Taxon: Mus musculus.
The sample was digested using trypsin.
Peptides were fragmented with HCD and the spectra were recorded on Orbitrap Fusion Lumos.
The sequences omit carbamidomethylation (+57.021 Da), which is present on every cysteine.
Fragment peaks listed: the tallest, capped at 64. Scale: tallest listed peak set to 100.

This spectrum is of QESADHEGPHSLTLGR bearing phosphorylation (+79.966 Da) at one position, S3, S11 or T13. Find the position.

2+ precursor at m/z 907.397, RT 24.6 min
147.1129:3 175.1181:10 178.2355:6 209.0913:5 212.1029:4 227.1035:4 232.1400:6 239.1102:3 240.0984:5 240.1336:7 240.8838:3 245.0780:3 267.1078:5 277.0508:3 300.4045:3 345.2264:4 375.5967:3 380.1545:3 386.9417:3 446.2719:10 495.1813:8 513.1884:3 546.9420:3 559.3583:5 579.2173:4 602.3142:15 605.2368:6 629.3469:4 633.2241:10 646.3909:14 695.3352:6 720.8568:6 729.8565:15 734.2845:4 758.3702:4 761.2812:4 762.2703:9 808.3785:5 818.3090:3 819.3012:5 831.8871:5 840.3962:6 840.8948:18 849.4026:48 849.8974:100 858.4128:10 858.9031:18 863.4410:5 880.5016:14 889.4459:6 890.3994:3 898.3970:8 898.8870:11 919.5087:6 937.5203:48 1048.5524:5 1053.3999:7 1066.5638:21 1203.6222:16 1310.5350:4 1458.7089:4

The ion evidence from y9+ at 937.5203, y10+ at 1066.5638 and y11+ at 1203.6222 matches a modified S3 and not a modification on S11. The signal assigned to y9+ at 937.5203, y10+ at 1066.5638 and y11+ at 1203.6222 is compatible with S3 and not with T13. The modification is on S3: QES[+79.9663]ADHEGPHSLTLGR.

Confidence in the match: 0.99
Identified fragments:
175.1181,y1+
232.1400,y2+
240.0984,b2-H2O+
267.1078,internal HE
345.2264,y3+
446.2719,y4+
513.1884,b5-H3PO4+
559.3583,y5+
602.3142,y11++
646.3909,y6+
729.8565,y14-H3PO4++
858.4128,prec-H3PO4++
880.5016,y8+
898.3970,prec-H2O++
898.8870,prec-NH3++
919.5087,y9-H2O+
937.5203,y9+
1048.5524,y10-H2O+
1066.5638,y10+
1203.6222,y11+
1458.7089,y14-H3PO4+